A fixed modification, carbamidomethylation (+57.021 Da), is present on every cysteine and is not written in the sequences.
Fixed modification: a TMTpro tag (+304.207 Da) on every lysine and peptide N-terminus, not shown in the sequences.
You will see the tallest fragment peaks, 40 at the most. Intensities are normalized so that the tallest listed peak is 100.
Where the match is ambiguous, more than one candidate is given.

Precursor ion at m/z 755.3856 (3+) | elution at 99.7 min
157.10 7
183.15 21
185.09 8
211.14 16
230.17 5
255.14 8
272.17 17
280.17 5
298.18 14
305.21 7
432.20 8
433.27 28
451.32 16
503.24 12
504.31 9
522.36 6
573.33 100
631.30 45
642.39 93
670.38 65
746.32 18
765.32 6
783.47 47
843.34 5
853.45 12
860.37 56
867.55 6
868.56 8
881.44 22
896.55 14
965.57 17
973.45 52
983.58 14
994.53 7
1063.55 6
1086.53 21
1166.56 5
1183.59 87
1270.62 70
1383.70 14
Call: QAS[Phospho]PLISPLLNDQACPR
How sure: secure
Next best: n/a
Modified residues: phosphorylation on S3
Precursor mass error: -0.3 ppm
Intensity explained: 84%
Bonds covered: 13 of 16
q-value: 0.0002
From protein: FERM, ARHGEF and pleckstrin domain-containing protein 1 (Farp1, F8VPU2)
Taxon: Mus musculus
Precursor neutral mass: 2263.135 Da
Residues the ladder does not order: S3-L5, P16-R17
Matched peaks: 272.17: y2, 432.20: y3, 503.24: y4, 631.30: y5, 746.32: y6, 860.37: y7, 973.45: y8, 1086.53: y9, 1183.59: y10, 1270.62: y11, 1383.70: y12, 433.27: b1, 504.31: b2, 881.44: b5, 994.53: b6, 255.14: y2-NH3, 843.34: y7-NH3, 1166.56: y10-NH3, 573.33: b3-H3PO4, 670.38: b4-H3PO4, 783.47: b5-H3PO4, 896.55: b6-H3PO4, 983.58: b7-H3PO4, 1063.55: b7-H2O, 853.45: a5, 157.10: int SP-CO, 183.15: int PL-CO, 185.09: int SP, 211.14: int PL, 280.17: int ISP-H2O, 298.18: int ISP, 305.21: cleaved tag

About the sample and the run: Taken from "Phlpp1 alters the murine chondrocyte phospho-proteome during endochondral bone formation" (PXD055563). The sample derives from Mus musculus. Conditions of this sample: material: chondrocytes; extract: phosphopeptide enriched (Fe-NTA); fraction: 11. The proteins had been digested by trypsin. Spectra from Orbitrap Fusion Lumos.